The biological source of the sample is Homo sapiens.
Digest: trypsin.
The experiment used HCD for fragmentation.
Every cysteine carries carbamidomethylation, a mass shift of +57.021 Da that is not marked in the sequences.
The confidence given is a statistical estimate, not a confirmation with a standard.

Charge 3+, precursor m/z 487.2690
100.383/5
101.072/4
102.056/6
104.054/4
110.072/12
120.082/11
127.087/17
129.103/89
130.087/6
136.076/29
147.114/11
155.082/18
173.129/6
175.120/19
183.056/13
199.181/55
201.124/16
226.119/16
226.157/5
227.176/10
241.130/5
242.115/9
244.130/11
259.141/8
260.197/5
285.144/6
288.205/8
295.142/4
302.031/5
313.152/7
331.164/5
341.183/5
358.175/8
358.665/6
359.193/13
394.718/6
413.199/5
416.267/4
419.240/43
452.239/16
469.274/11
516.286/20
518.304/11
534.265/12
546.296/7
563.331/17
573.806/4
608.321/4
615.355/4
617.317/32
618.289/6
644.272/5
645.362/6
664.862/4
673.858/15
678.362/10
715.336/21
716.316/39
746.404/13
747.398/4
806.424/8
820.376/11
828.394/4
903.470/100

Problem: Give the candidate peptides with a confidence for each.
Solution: LLSDKPQDFQIR 0.99

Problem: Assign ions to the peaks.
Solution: y_7 903.470 | a_2 199.181 | y_10²⁺ 617.317 | y_8²⁺ 516.286 | y_1 175.120 | y_4 563.331 | y_7²⁺ 452.239 | y_11²⁺ 673.858 | immonium F 120.082 | b_2 227.176 | y_5 678.362 | y_6 806.424 | y_2 288.205 | y_4-NH3 546.296 | y_5-NH3²⁺ 331.164 | internal DKP 341.183 | y_10-H2O²⁺ 608.321 | y_11-H2O²⁺ 664.862 | y_3 416.267 | y_9²⁺ 573.806 | immonium Q 101.072

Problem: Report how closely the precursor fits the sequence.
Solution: From the calculated m/z, 487.2683, an error of +1.4 ppm follows.

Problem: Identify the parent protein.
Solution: Dysferlin (DYSF, O75923), residues 212 to 223.